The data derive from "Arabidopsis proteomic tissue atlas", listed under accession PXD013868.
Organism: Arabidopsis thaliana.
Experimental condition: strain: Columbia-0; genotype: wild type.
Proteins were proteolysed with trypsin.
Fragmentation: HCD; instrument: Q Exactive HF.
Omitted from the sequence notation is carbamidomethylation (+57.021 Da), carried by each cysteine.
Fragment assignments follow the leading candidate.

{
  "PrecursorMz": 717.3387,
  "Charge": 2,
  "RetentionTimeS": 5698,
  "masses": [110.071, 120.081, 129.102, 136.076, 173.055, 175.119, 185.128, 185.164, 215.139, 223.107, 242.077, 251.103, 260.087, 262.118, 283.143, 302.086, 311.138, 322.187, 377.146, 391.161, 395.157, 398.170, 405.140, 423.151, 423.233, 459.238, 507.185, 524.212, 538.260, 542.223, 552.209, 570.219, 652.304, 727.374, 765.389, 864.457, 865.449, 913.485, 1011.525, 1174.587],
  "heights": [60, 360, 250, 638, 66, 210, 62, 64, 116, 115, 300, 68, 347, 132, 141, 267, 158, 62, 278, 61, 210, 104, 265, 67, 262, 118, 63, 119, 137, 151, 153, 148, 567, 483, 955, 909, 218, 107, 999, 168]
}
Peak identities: 175.119 y1 +R, 322.187 y2 +F, 423.233 y3 +T, 538.260 y4 +D, 652.304 y5 +N, 765.389 y6 +L, 864.457 y7 +V, 1011.525 y8 +F, 1174.587 y9 +Y, 173.055 b2 +N[Deamidated]G, 260.087 b3 +S, 423.151 b4 +Y, 570.219 b5 +F, 242.077 b3-H2O, 405.140 b4-H2O, 552.209 b5-H2O, 395.157 a4, 542.223 a5, 223.107 internal SY-CO, 251.103 internal SY, 283.143 internal YF-CO, 311.138 internal YF, 398.170 internal SYF, 120.081 immonium F, 136.076 immonium Y
Proposed sequence: N[Deamidated]GSYFVLNDTFR
P(correct): 0.99
Mods: deamidation on N1; Theoretical neutral mass: 1432.6623 Da; Precursor mass error: +0.4 ppm; Intensity explained: 76%; Bonds covered: 10 of 11; Order taken from the database: N1-G2